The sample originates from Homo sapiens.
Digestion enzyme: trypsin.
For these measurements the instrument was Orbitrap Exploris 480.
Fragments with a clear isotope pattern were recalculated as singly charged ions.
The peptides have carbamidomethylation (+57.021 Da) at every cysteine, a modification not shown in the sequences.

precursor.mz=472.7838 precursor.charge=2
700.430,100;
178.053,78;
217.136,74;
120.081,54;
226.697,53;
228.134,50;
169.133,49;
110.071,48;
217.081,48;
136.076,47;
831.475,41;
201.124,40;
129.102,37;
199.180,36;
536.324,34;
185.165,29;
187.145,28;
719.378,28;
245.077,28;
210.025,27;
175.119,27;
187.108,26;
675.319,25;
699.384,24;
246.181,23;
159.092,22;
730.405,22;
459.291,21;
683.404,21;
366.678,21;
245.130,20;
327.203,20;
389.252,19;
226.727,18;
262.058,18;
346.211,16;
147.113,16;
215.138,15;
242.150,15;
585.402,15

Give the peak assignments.
- y1 +K, 147.113
- y4 +AGA, 346.211
- y5 +L, 459.291
- y7 +QL, 700.430
- y8 +M, 831.475
- b2 +IM, 245.130
- y1-H2O, 129.102
- y2-NH3, 201.124
- y7-NH3, 683.404
- a2, 217.136
- internal-LAG, 242.150

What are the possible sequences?
IMQLLAGAK (prob. 0.99)

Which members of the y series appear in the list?
y1, y4, y5, y7 and y8.